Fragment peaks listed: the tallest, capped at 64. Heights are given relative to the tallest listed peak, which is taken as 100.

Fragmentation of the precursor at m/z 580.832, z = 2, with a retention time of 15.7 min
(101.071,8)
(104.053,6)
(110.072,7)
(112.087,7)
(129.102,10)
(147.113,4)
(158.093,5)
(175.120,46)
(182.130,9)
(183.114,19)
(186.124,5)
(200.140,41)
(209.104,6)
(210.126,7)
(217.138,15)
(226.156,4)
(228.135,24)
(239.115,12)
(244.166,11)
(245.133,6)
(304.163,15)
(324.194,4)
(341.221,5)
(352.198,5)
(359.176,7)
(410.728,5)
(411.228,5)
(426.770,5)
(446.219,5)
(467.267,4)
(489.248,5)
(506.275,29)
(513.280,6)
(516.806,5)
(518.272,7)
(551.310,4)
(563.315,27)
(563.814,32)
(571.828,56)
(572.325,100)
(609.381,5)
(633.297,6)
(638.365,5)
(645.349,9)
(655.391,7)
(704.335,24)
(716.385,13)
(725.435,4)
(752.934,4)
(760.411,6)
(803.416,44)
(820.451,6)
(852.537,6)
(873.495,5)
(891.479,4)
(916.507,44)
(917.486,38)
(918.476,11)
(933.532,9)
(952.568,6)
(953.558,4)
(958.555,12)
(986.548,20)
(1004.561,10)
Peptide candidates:
1. QVLSARPYAR (prob. 99%)
Modified residues: none; Elemental formula: C51H85N17O14; Explained intensity: 59%; Bond coverage: 5 of 9; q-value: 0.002; Precursor neutral mass: 1159.649 Da; Termini: one end was not made by the enzyme
Ion assignments: 101.07 [a1], 112.09 [immonium R-NH3], 158.09 [y1-NH3], 175.12 [y1], 200.14 [a2], 210.13 [b2-H2O], 228.14 [b2], 324.19 [b3-NH3], 341.22 [b3], 410.73 [y7 2+], 411.23 [b4-NH3], 467.27 [y8 2+], 489.25 [y4-NH3], 506.28 [y4], 516.81 [y9 2+], 571.83 [precursor-H2O 2+], 572.33 [precursor-NH3 2+], 638.37 [b6-NH3], 645.35 [y5-NH3], 655.39 [b6], 716.39 [y6-NH3], 803.42 [y7-NH3], 820.45 [y7], 916.51 [y8-NH3], 933.53 [y8], 958.56 [a9], 986.55 [b9]

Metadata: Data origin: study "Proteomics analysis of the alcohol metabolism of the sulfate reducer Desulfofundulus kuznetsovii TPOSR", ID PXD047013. Sample organism: Desulfofundulus sp. TPOSR. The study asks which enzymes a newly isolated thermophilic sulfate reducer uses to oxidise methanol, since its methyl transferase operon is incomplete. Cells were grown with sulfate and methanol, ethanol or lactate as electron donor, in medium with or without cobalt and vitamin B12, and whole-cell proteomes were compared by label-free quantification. enzyme=trypsin. The peptide ions were fragmented by HCD; the mass spectrometer was Orbitrap Exploris 480.